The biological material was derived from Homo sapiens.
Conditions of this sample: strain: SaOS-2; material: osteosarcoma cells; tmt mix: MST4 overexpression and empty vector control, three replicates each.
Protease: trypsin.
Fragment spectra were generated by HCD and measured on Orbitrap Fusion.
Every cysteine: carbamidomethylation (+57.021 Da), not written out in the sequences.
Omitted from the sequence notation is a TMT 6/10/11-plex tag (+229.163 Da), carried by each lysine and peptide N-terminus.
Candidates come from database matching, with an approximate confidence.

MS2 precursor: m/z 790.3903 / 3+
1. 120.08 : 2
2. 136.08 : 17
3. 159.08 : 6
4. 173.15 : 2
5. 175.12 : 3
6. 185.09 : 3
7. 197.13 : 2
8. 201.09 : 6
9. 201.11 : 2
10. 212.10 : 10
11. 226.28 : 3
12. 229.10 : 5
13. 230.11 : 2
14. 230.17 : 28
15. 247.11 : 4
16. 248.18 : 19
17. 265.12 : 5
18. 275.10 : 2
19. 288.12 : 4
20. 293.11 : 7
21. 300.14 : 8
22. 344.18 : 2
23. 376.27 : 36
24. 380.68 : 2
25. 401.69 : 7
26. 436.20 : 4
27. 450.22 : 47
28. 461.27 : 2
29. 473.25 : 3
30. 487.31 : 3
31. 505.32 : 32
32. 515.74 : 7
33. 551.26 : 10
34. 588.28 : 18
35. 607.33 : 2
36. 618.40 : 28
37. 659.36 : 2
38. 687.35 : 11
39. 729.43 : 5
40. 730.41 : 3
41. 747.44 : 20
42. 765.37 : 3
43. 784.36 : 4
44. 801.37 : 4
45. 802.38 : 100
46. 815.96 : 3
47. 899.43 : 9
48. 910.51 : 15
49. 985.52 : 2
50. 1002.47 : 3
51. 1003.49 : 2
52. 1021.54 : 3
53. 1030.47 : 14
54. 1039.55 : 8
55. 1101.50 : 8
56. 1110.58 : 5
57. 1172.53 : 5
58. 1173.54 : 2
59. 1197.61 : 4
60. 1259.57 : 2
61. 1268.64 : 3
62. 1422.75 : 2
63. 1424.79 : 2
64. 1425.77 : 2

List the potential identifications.
NEDVDPMAASAEYELEK
Match confidence: 99%

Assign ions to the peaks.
{"136.08": "imm. Y", "159.08": "AS internal", "201.09": "AE internal", "201.11": "PM-CO internal", "212.10": "AAS-H2O internal", "229.10": "PM internal", "230.11": "AAS internal", "230.17": "cleaved tag", "265.12": "EY-CO internal", "275.10": "EY-H2O internal", "288.12": "SAE internal", "293.11": "EY internal", "300.14": "PMA internal", "376.27": "y1", "487.31": "y2-H2O", "505.32": "y2", "588.28": "b3", "618.40": "y3", "659.36": "a4", "687.35": "b4", "729.43": "y4-H2O", "730.41": "y4-NH3", "747.44": "y4", "784.36": "b5-H2O", "802.38": "b5", "899.43": "b6", "910.51": "y5", "1002.47": "a7", "1021.54": "y6-H2O", "1030.47": "b7", "1039.55": "y6", "1101.50": "b8", "1110.58": "y7", "1197.61": "y8", "1259.57": "b10", "1268.64": "y9"}

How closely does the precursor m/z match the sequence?
Calculation gives m/z 790.3909, hence an error of -0.8 ppm.

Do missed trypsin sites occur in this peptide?
It has none.